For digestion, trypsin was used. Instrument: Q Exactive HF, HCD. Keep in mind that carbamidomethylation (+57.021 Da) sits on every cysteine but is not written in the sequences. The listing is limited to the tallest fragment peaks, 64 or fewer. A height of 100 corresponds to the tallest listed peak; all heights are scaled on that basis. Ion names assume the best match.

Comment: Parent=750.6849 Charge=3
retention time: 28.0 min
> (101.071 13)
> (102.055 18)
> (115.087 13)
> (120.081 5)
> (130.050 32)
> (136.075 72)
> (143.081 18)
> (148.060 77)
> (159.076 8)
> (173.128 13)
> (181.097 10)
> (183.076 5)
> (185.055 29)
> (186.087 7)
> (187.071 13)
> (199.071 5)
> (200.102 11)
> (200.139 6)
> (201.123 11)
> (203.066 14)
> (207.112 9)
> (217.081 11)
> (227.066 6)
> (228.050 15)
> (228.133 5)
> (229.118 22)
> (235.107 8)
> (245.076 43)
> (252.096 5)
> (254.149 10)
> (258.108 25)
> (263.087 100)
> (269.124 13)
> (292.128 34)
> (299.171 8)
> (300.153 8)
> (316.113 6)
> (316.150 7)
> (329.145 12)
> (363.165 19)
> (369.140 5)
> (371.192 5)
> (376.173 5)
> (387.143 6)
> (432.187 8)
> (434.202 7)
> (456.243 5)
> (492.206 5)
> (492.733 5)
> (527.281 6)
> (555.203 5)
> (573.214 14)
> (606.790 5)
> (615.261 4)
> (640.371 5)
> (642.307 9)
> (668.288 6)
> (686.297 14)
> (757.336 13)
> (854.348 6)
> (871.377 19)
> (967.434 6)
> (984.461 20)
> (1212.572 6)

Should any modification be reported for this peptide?
No, nothing to report.

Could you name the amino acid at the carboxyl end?
Glutamate [E].

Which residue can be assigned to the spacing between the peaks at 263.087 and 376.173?
Observed 113.086, residue mass 113.084, matched to leucine or isoleucine (L/I).

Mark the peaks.
y1+: 148.060
y2+: 263.087
y3+: 376.173
y9+: 967.434
b2+: 143.081
b3+: 258.108
b6+: 573.214
b7+: 686.297
b8+: 757.336
b9+: 871.377
b10+: 984.461
b12+: 1212.572
y1-H2O+: 130.050
y2-H2O+: 245.076
b4-H2O+: 369.140
b6-H2O+: 555.203
b7-H2O+: 668.288
b9-NH3+: 854.348
a2+: 115.087
internal-AS: 159.076
internal-SI-CO: 173.128
internal-AN: 186.087
internal-AD: 187.071
internal-QA: 200.102
internal-NL-CO: 200.139
internal-SI: 201.123
internal-AY-CO: 207.112
internal-NL: 228.133
internal-LD: 229.118
internal-AY: 235.107
internal-YQ: 292.128
internal-LAN: 299.171
internal-GEL: 300.153
internal-ADE: 316.113
internal-SID: 316.150
internal-DAAA: 329.145
internal-AYQ: 363.165
internal-GELA: 371.192
internal-AAYQ: 434.202
internal-NLLD: 456.243
Q immonium: 101.071
E immonium: 102.055
Y immonium: 136.075

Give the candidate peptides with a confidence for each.
AADEGELANLLDAAAYQASIDE
Estimated confidence: very strong

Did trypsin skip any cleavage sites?
None present.

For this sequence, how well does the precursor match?
The theoretical m/z is 750.6851, which gives an error of -0.3 ppm.

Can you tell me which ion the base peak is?
The signal at m/z 263.087 is annotated y2+: the last 2 residues (DE), charge 1+.